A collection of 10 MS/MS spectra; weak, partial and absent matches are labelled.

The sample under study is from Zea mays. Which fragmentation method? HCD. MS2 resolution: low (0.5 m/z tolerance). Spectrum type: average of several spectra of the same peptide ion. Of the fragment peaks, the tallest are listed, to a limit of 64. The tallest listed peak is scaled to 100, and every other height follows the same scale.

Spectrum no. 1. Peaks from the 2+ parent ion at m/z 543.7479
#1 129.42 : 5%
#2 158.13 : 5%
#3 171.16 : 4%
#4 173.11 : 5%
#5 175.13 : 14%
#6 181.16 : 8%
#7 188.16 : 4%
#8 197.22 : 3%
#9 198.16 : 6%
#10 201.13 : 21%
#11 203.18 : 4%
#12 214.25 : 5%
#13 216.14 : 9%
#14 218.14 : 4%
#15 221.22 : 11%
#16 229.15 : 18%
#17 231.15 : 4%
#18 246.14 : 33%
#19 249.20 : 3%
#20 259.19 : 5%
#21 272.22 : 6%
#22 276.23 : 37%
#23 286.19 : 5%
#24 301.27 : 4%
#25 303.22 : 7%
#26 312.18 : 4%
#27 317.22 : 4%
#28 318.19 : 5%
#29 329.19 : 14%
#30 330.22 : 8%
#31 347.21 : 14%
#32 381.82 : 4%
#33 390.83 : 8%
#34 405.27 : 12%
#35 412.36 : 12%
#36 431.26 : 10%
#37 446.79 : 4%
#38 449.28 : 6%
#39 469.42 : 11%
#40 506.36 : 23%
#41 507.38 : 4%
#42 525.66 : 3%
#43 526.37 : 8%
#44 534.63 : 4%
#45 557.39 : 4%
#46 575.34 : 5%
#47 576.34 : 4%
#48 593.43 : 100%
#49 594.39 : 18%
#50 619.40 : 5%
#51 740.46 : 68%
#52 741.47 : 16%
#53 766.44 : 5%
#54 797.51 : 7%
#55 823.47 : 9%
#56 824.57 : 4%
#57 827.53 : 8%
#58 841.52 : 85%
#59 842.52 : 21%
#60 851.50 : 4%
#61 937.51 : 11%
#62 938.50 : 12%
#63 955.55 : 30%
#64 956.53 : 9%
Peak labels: y1-NH3 (158.13); y1 (175.13); a2 (218.14); b2-NH3 (229.15); b2 (246.14); y2-NH3 (259.19); y2 (276.23); b3-H2O (329.19); b3 (347.21); y3 (405.27); y7-H2O++ (412.36); y8-H2O++ (469.42); y4 (506.36); y4 M+1 (507.38); y5-H2O (575.34); y5 (593.43); y5 M+1 (594.39); y6 (740.46); y6 M+1 (741.47); y7-H2O (823.47); y7-H2O M+1 (824.57); y7 (841.52); y7 M+1 (842.52); y8-H2O (937.51); y8-NH3 (938.50); y8 (955.55); y8 M+1 (956.53)
Matches:
  MNTFSTETR, probability 99%

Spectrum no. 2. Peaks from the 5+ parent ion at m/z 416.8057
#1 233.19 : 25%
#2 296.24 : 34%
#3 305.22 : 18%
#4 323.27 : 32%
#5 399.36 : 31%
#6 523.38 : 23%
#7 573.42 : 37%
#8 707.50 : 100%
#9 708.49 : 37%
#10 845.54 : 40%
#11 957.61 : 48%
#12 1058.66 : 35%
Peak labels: y10+++ (399.36); y6 (707.50); y6 M+1 (708.49); y8 (957.61); y9 (1058.66)
Matches:
  LSSDYDFGHTLHANHLPR, probability 60%
  another sequence or form, probability 40%

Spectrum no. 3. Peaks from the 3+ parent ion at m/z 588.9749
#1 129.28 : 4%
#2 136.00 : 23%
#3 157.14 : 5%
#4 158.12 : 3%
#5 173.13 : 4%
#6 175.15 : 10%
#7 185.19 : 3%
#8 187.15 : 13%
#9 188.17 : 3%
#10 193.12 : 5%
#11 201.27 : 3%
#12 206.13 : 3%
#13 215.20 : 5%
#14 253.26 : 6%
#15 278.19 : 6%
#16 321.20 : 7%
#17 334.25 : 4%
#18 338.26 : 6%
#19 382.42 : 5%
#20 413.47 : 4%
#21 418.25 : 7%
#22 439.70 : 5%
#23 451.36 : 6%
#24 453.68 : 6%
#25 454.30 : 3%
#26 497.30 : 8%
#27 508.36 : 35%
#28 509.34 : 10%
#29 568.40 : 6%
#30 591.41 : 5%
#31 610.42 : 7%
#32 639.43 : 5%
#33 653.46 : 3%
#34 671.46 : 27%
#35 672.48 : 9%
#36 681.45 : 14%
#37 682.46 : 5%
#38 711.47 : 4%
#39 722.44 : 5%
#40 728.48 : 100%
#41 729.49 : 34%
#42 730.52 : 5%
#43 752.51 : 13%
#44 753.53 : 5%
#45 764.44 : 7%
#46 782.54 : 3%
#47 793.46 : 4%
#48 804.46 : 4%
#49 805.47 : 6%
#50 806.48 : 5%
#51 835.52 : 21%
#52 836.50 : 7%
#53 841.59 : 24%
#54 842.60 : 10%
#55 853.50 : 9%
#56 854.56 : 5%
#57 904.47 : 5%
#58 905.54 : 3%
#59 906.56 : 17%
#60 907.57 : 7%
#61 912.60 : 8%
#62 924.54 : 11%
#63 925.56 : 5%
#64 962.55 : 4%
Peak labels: Y immonium (136.00); y1 (175.15); y2-NH3 (321.20); y2 (338.26); b3 (382.42); y3 (451.36); b4 (497.30); y4 (508.36); y4 M+1 (509.34); b5 (610.42); y5 (671.46); y5 M+1 (672.48); b6 (681.45); b6 M+1 (682.46); y6-NH3 (711.47); y6 (728.48); y6 M+1 (729.49); b7 (752.51); b7 M+1 (753.53); b8-H2O (835.52); b8-H2O M+1 (836.50); y7 (841.59); y7 M+1 (842.60); b8 (853.50); b8 M+1 (854.56); b9-H2O (906.56); b9-H2O M+1 (907.57); y8 (912.60); b9 (924.54); b9 M+1 (925.56)
Matches:
  LMHDLAATALGYGLYR, probability 99%

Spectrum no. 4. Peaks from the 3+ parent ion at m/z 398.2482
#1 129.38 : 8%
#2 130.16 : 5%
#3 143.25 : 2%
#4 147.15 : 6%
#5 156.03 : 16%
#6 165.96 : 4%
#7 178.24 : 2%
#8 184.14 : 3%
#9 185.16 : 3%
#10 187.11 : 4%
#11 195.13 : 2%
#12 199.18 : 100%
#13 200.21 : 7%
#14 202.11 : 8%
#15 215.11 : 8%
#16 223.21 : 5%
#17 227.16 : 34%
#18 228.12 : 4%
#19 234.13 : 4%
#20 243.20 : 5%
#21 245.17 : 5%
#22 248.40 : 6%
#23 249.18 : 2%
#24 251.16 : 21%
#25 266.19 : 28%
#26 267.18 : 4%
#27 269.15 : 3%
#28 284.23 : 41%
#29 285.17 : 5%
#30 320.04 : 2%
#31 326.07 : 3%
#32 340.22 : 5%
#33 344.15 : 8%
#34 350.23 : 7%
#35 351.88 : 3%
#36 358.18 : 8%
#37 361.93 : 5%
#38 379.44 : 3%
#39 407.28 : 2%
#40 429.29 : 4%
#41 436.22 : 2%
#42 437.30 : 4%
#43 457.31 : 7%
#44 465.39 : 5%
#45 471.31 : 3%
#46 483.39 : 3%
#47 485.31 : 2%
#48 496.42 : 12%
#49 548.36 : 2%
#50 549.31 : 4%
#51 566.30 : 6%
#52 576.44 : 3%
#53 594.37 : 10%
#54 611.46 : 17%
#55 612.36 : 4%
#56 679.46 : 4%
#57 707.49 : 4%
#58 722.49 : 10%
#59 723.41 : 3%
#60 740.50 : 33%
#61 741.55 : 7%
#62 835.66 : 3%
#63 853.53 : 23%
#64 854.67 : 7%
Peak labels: y1 (147.15); a2 (199.18); b2 (227.16); y2-H2O (266.19); y2 (284.23); y4 (496.42); y5-NH3 (594.37); y5 (611.46); y5 M+1 (612.36); b6-H2O (679.46); y6-H2O (722.49); y6 (740.50); y6 M+1 (741.55); y7 (853.53); y7 M+1 (854.67)
Matches:
  LLLLEDVLHK, probability 99%

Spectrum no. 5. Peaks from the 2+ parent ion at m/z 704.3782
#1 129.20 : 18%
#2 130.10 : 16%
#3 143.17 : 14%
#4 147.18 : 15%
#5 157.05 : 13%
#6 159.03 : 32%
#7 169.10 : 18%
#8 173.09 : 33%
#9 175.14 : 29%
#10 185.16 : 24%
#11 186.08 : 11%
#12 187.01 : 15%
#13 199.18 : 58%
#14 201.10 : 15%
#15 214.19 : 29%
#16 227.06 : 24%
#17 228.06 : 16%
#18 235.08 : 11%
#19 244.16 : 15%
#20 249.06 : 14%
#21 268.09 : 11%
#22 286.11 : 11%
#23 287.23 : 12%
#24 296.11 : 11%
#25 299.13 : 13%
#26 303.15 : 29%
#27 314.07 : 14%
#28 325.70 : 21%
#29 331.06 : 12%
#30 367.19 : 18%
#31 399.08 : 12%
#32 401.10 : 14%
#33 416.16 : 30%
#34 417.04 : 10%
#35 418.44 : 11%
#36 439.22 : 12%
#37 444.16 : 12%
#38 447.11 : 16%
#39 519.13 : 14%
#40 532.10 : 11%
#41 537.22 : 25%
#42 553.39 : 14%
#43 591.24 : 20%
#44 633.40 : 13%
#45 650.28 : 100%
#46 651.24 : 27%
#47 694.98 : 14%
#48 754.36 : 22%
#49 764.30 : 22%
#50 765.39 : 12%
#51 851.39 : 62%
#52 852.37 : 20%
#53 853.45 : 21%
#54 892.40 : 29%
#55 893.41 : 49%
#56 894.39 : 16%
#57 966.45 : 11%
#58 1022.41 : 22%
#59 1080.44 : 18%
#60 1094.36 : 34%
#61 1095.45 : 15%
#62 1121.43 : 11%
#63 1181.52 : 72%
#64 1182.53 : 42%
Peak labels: y1-H2O (157.05); W immonium (159.03); y1 (175.14); a2 (199.18); b2 (227.06); a3 or y2-NH3 (286.11); b3-H2O (296.11); y2 (303.15); b3 (314.07); y3 (416.16); y3 M+1 (417.04); y4 or b10++ (553.39); y10++ (591.24); y5 (650.28); y5 M+1 (651.24); y6 (764.30); y6 M+1 (765.39); y7 (851.39); y7 M+1 (852.37); y9 (1094.36); y9 M+1 (1095.45); y10 (1181.52); y10 M+1 (1182.53)
Matches:
  LLSGWSNPHLQR, probability 99%

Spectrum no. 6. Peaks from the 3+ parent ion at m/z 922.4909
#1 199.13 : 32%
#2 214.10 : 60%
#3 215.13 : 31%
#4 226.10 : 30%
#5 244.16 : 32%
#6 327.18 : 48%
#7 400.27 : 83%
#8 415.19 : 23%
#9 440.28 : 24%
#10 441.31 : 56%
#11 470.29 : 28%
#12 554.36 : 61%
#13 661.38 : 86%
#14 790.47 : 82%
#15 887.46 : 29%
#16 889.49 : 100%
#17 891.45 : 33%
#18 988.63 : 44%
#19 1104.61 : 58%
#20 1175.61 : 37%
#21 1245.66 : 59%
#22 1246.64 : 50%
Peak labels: b2 (214.10); b3 (327.18); y3 (400.27); b4 (441.31); b5 (554.36); y5 (661.38); y6 (790.47); y7 (889.49); y8 or b19++ (988.63); y11 (1245.66); y11 M+1 (1246.64)
Matches:
  NVLNILQNLQGDVVAADVVEFNPQR, probability 90%

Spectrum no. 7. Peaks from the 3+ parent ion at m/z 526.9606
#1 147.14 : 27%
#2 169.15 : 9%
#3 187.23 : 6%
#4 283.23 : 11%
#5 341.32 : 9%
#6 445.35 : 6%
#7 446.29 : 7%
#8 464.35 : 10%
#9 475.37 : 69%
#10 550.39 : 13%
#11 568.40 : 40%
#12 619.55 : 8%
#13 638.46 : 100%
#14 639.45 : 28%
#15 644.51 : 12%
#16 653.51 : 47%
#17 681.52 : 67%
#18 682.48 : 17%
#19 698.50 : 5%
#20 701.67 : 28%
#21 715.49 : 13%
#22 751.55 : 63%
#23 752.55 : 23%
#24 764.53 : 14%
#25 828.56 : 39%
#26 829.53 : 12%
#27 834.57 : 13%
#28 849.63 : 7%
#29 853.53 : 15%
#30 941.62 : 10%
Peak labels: y1 (147.14); b6++ (341.32); b4-NH3 (464.35); y5 (475.37); b5 (568.40); y6 (638.46); y6 M+1 (639.45); a6 (653.51); b6 (681.52); b6 M+1 (682.48); y7 (751.55); y7 M+1 (752.55); b7 (828.56); b7 M+1 (829.53); b8 (941.62)
Matches:
  LNRPSIM(+15.99)IYGGTIK, probability 90%

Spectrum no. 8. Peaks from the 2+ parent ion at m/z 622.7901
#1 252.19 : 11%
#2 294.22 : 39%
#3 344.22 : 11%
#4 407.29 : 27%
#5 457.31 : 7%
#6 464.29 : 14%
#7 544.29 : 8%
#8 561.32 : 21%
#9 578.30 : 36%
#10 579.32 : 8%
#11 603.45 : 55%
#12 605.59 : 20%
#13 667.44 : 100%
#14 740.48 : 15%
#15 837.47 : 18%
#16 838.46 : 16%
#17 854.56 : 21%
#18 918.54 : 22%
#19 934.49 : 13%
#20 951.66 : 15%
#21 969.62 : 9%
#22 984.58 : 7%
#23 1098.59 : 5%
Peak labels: y2 (294.22); y3 (407.29); b5-NH3 (561.32); b5 (578.30); b5 M+1 (579.32); y5 (667.44); b7 (838.46); y7 (918.54); b8-NH3 (934.49); b8 (951.66); b9 (1098.59)
Matches:
  NPDNHPYLM(+15.99)K, probability 99%

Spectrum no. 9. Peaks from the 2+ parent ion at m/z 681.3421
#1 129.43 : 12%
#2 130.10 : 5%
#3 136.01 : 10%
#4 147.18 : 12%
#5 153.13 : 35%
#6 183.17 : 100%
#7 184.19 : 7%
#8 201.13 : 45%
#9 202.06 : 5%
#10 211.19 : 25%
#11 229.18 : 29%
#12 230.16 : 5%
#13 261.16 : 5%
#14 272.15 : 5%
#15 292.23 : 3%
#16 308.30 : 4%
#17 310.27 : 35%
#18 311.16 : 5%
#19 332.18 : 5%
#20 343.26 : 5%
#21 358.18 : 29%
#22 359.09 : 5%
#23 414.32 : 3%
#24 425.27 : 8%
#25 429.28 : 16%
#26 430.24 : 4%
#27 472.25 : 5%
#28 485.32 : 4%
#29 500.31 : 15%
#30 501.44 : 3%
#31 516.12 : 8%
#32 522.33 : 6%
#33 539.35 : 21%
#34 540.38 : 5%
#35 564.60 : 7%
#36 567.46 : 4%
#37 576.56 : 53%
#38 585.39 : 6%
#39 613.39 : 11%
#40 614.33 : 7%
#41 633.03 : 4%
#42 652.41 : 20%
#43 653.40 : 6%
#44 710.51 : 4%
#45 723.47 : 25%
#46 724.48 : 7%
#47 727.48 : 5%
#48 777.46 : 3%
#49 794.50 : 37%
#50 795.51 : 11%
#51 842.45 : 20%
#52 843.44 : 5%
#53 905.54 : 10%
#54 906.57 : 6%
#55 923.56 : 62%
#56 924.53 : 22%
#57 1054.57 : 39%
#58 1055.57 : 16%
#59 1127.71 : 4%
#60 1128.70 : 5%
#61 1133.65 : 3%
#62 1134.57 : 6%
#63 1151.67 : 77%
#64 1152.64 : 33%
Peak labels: y1-NH3 (130.10); Y immonium (136.01); y1 (147.18); a2 (183.17); b2 (211.19); y2-H2O (292.23); b3 (308.30); y2 (310.27); y3 (425.27); y4-NH3 (522.33); y4 (539.35); y10++ (576.56); y11++ (633.03); y5 (652.41); y5 M+1 (653.40); b7 (710.51); y6 (723.47); y6 M+1 (724.48); y7-NH3 (777.46); y7 (794.50); y7 M+1 (795.51); y8-H2O (905.54); y8 (923.56); y8 M+1 (924.53); y9 (1054.57); y9 M+1 (1055.57); y10-H2O (1133.65); y10-NH3 (1134.57); y10 (1151.67); y10 M+1 (1152.64)
Matches:
  PLPMEAALNDYK, probability 99%

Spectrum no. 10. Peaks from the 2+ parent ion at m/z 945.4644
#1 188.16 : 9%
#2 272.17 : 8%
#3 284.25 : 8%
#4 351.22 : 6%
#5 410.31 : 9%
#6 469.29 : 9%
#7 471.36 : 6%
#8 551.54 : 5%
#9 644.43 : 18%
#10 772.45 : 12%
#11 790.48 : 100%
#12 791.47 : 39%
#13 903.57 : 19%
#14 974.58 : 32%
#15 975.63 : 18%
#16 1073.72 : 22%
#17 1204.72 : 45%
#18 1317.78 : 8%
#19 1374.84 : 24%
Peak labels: a2 (188.16); y6-H2O (772.45); y6 (790.48); y6 M+1 (791.47); y7 (903.57); y8 (974.58); y8 M+1 (975.63); y9 (1073.72); y10 (1204.72); y12 (1374.84)
Matches:
  NTGDGAGIMVALPHDFFK, probability 90%